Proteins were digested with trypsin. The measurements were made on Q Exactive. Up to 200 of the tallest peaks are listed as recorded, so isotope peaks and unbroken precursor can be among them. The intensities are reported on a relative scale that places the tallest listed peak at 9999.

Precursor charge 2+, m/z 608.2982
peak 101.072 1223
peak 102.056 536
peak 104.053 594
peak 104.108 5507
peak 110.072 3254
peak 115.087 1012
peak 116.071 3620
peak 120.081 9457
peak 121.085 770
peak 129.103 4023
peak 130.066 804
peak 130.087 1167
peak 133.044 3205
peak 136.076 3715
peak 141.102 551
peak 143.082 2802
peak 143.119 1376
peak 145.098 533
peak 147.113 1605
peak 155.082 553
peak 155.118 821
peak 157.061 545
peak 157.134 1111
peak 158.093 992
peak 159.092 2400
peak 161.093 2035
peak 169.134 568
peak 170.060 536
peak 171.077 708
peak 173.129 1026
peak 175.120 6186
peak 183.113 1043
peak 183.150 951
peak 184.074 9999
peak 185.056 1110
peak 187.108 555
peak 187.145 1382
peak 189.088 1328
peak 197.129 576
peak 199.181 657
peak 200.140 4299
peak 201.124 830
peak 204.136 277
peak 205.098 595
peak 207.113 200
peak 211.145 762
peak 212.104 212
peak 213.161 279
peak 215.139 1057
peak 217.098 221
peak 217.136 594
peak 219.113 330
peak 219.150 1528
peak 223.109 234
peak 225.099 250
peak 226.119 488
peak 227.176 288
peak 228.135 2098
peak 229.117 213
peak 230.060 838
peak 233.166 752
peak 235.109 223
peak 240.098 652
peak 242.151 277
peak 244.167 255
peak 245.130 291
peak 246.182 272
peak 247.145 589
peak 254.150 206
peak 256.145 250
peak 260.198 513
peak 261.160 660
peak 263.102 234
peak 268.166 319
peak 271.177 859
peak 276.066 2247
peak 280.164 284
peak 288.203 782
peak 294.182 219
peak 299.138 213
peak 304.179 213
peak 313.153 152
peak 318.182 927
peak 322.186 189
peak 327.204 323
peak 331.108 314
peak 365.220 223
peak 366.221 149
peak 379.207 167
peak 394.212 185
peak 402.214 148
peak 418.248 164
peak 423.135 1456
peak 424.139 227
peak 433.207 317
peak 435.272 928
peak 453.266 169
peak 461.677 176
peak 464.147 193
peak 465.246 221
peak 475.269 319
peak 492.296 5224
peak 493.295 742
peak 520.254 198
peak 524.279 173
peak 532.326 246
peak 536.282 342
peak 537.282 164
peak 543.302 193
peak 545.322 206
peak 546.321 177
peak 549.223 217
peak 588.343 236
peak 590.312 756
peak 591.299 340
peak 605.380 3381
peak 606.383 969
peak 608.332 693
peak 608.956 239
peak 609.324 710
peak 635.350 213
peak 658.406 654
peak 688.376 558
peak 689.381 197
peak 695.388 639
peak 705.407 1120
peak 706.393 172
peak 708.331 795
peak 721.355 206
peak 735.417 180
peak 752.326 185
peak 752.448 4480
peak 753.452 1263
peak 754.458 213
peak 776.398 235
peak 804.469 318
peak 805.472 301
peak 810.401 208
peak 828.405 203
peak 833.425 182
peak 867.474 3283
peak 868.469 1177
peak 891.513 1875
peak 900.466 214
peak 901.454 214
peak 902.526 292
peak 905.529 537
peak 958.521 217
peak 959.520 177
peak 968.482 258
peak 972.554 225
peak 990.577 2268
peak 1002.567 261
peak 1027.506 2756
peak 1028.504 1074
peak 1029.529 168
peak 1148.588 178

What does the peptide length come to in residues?
Residues: 10.

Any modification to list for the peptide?
Yes. Mods: carbamidomethylation on C3.

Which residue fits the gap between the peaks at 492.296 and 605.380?
Between the peaks lies a gap of 113.084, matching leucine or isoleucine (L/I), for which the residue mass is 113.084.

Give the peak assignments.
120.081 immonium F, 121.085 immonium F M+1, 133.044 immonium C(cam), 158.093 y1-17, 161.093 a2, 171.077 b2-18, 175.120 y1, 189.088 b2, 271.177 y2-17, 288.203 y2, 318.182 int(FLG), 331.108 b3-18, 418.248 y3-17, 423.135 int(C[Carbamidomethyl]DF), 424.139 int(C[Carbamidomethyl]DF) M+1, 433.207 int(DFLG), 435.272 y3, 464.147 b4, 475.269 y4-17, 492.296 y4, 493.295 y4 M+1, 605.380 y5, 606.383 y5 M+1, 735.417 y6-17, 752.448 y6, 753.452 y6 M+1, 754.458 y6 M+2, 867.474 y7, 1027.506 y8, 1028.504 y8 M+1

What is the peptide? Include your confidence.
1) STC[Carbamidomethyl]DFLGFLR 99%

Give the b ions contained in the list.
b2 and b4.

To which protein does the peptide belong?
GDP/GTP exchange factor Sec2p (NCU01911, Q7SH95), residues 446 to 455.